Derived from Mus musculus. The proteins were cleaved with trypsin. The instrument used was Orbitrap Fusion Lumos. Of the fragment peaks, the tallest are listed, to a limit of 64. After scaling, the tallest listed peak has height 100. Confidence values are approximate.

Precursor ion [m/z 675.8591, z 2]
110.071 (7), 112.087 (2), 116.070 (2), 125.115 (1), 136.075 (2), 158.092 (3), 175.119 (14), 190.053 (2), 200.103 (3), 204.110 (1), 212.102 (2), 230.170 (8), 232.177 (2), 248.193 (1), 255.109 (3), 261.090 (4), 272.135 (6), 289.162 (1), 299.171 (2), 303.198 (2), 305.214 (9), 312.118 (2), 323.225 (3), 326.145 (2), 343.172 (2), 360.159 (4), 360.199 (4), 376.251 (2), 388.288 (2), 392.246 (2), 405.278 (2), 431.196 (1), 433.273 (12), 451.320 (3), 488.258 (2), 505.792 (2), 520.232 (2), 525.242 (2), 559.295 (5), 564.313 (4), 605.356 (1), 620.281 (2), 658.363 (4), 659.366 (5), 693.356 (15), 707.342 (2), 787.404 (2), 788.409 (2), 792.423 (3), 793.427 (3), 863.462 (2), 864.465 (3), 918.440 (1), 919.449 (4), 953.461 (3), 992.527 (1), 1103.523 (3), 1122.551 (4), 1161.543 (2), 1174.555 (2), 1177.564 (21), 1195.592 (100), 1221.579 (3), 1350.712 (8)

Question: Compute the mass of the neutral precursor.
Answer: M = (m/z − 1.00728) × 2 = 1349.704 Da.

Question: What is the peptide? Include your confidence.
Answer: [TMTpro]-QMEVAQANR (99%)

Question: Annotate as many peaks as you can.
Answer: {"693.356": "b3", "175.119": "y1", "433.273": "b1", "305.214": "intact tag", "1350.712": "prec", "272.135": "y2-NH3", "559.295": "y5", "564.313": "b2", "360.199": "y3", "360.159": "MEV internal", "658.363": "y6", "793.427": "b4 iso1", "158.092": "y1-NH3", "792.423": "b4", "343.172": "y3-NH3", "488.258": "y4", "787.404": "y7", "299.171": "VAQ internal", "112.087": "immonium R-NH3", "863.462": "b5", "405.278": "a1", "289.162": "y2", "918.440": "y8", "431.196": "MEVA internal"}

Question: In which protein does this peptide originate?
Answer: Dynactin subunit 1 (Dctn1, O08788), residues 575 to 583.

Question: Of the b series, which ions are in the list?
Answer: b1, b2, b3, b4 and b5.